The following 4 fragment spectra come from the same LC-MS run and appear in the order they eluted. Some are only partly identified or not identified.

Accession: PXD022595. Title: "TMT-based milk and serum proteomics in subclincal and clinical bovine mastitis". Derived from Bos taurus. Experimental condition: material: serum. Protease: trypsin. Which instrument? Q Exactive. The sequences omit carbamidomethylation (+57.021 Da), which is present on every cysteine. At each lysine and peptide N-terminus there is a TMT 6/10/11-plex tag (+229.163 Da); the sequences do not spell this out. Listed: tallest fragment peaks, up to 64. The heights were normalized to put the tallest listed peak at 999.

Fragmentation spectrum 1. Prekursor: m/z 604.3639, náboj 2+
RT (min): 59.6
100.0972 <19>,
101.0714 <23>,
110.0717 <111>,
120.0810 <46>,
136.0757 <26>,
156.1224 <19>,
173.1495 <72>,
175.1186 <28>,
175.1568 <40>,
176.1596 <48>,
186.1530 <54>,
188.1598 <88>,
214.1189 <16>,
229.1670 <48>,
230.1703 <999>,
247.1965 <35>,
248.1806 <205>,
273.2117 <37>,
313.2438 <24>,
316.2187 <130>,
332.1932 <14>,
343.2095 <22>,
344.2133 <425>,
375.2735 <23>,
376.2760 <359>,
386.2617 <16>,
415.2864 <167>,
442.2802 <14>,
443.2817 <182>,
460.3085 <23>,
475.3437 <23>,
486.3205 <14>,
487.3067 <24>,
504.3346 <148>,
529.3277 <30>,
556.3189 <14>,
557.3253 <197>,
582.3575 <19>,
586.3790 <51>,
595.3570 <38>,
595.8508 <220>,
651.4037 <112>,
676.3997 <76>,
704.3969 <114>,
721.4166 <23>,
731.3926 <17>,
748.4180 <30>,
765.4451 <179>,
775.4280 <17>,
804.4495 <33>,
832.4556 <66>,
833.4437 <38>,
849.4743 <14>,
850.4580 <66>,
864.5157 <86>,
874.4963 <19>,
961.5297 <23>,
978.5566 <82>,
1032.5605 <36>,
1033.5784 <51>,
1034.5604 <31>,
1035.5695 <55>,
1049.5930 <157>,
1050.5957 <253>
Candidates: no reliable match
Precursor neutral mass: 1206.713 Da

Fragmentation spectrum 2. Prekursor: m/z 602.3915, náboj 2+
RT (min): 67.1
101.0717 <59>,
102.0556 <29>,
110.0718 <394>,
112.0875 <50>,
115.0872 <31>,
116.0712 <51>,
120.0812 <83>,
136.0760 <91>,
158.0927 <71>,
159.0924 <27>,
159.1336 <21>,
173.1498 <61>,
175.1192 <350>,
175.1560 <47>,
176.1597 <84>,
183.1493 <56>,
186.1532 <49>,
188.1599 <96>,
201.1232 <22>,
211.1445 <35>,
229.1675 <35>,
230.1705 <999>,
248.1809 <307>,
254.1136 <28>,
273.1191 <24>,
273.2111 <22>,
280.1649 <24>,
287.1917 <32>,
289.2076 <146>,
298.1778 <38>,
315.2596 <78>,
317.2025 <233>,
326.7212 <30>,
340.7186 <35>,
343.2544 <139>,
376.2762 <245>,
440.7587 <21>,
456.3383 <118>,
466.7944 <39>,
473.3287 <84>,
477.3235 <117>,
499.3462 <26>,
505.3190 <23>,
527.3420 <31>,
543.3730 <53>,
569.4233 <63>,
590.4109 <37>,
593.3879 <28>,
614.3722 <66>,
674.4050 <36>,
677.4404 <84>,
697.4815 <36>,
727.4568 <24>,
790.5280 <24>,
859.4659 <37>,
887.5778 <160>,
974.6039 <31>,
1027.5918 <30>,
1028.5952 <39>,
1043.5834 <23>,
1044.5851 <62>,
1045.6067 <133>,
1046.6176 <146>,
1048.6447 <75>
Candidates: no reliable match
Precursor neutral mass: 1202.768 Da

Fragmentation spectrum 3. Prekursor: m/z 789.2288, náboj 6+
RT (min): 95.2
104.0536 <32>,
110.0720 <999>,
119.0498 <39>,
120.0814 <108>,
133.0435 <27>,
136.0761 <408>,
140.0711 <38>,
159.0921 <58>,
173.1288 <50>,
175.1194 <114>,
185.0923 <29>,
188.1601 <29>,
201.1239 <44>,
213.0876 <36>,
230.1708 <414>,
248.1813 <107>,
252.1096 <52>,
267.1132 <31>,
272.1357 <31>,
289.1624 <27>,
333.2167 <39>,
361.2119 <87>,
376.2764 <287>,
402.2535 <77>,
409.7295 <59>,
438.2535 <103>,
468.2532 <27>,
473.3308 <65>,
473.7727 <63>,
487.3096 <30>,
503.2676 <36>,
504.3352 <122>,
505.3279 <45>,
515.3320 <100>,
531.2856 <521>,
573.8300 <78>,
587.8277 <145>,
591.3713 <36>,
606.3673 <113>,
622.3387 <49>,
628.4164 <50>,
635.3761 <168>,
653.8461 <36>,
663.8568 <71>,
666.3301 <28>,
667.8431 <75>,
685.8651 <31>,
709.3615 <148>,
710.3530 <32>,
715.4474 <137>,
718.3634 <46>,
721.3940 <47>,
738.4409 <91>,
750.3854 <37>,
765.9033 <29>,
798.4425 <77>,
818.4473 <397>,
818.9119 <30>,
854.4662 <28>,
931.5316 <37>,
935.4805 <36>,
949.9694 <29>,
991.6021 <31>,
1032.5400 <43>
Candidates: unidentified
Precursor neutral mass: 4729.329 Da
Several fragments fit a peptide of similar m/z: LFTFHADICTLPDTEK [z=3] - y1 376.28, b3 591.37, y3 606.37, y4 721.39, b4 738.44, y5 818.45, y6 931.53

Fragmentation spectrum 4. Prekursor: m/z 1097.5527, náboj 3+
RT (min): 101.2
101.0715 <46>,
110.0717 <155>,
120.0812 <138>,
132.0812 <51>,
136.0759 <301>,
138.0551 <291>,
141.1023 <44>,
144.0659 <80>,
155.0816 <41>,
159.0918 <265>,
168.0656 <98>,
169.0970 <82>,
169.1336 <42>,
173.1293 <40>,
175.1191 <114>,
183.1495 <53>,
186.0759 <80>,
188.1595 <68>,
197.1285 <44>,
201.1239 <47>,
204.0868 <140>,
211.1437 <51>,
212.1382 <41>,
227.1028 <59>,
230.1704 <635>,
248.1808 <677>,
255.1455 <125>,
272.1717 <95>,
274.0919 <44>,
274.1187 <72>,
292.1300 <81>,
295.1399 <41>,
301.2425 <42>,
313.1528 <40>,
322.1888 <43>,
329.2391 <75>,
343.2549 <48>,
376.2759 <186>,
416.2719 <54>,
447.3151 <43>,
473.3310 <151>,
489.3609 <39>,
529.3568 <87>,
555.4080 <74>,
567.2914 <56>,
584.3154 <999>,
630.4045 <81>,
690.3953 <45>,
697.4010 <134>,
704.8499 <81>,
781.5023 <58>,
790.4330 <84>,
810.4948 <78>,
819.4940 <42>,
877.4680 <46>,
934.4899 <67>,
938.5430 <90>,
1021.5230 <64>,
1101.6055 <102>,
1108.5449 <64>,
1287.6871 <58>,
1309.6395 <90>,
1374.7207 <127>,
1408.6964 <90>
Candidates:
1. VSITCSGSSSNIGTYTVGWYQQVPGSGLR (prob. 0.90)
Precursor neutral mass: 3289.636 Da
Annotated peaks:
- y1, 175.12
- b1, 329.24
- b2, 416.27
- b3, 529.36
- b4, 630.40
- b5, 790.43
- b6, 877.47
- b7, 934.49
- b8, 1021.52
- b9, 1108.54
- b11, 1309.64
- a1, 301.24
- Q immonium, 101.07
- Y immonium, 136.08
- W immonium, 159.09
- whole tag, 230.17